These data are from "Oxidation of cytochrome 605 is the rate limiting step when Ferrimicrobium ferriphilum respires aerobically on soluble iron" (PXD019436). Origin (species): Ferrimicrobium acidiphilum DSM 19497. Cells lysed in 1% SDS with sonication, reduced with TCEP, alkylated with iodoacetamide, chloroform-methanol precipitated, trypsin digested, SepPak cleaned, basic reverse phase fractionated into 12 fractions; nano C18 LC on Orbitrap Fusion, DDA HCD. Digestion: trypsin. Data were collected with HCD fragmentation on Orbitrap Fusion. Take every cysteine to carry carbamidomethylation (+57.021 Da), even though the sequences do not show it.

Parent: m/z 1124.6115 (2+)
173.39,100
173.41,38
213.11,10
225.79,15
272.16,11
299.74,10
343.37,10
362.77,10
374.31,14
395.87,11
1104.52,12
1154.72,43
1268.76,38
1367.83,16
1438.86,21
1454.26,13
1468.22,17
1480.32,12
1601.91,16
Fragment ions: 1154.72 = y11, 1268.76 = y12, 1367.83 = y13, 1438.86 = y14, 1601.91 = y15
Top candidate: AASSTQTYAVNPTATLQLLLGK
How sure: 60%
Runners-up: none
Measured neutral mass: 2247.208 Da